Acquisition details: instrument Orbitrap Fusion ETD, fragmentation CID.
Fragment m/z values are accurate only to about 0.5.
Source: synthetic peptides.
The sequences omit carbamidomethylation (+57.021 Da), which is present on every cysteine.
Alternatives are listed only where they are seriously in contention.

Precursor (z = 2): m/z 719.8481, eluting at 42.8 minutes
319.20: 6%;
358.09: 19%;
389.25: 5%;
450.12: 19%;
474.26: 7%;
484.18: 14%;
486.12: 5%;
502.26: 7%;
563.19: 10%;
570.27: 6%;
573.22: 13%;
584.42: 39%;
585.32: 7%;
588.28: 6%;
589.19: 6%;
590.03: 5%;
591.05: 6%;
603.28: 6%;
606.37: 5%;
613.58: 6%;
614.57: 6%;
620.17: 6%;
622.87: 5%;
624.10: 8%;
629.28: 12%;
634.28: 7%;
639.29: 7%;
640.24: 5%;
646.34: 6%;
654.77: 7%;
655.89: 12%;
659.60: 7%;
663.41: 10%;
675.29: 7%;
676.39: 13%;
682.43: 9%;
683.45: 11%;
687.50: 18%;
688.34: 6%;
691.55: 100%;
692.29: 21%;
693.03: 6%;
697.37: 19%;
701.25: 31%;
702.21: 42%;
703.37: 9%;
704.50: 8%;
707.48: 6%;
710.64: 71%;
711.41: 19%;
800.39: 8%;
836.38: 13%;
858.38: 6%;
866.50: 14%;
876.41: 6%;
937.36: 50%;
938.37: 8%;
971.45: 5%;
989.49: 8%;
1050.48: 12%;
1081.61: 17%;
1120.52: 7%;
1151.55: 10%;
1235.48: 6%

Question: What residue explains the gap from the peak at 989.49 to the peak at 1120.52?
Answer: The step is 131.03; methionine (M) has residue mass 131.04 and matches it.

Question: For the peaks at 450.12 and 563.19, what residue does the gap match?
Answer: The separation is 113.07, consistent with leucine or isoleucine (L/I) at residue mass 113.08.

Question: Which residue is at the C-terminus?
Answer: That is lysine (K).

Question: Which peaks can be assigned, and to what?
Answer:
  691.55 y12++
  710.64 parent-H2O++
  937.36 y8+
  450.12 y4+
  484.18 b5-H2O+
  676.39 y6+
  836.38 y7+
  1050.48 y9+
  563.19 y5+
  1151.55 y10+
  682.43 y12-H2O++
  938.37 y8+ isotope
  989.49 b9+
  502.26 b5+
  1120.52 b10+
  474.26 a5+
  858.38 b8-H2O+
  319.20 y3+
  876.41 b8+
  1235.48 b11+
  603.28 b6+
  389.25 b4+
  971.45 b9-H2O+

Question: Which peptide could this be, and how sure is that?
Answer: GTETITCILMDGK
Confidence: 99%

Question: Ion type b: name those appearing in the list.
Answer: b4, b5, b6, b8, b9, b10 and b11.

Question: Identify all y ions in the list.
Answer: y3, y4, y5, y6, y7, y8, y9, y10 and y12.

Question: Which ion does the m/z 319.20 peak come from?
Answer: For m/z 319.20, the assignment is y3+: the last 3 residues (DGK), charge 1+.

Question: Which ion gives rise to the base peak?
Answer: Ion: y12++. m/z: 691.55. Corresponds to the last 12 residues (TETITCILMDGK), charge 2+.